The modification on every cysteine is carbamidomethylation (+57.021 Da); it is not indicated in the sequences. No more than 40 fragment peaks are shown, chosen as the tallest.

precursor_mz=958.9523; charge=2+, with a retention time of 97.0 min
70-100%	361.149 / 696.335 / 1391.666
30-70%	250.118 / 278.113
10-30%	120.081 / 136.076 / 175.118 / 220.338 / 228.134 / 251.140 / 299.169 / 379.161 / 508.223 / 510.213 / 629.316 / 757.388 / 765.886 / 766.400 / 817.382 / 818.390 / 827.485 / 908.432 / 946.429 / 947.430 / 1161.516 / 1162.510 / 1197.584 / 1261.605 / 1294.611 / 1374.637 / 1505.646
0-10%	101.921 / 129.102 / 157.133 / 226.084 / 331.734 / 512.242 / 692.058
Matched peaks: 1294.61 y11, 1391.67 y12, 696.34 y12^2+, 278.11 b2, 379.16 b3, 129.10 y1-H2O, 1374.64 y12-NH3, 361.15 b3-H2O, 508.22 b4-H2O, 250.12 a2, 120.08 immonium F, 136.08 immonium Y
Suggested sequence: NYTFPPVNEEELSYSK
Probability: 90%
Not ruled out: n/a
Elemental formula: C87H125N19O30 | Neutral mass: 1915.890 Da | Order not shown by the fragments: N1-Y2, P6-K16

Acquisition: Enzyme: trypsin. The peptide ions were fragmented by HCD.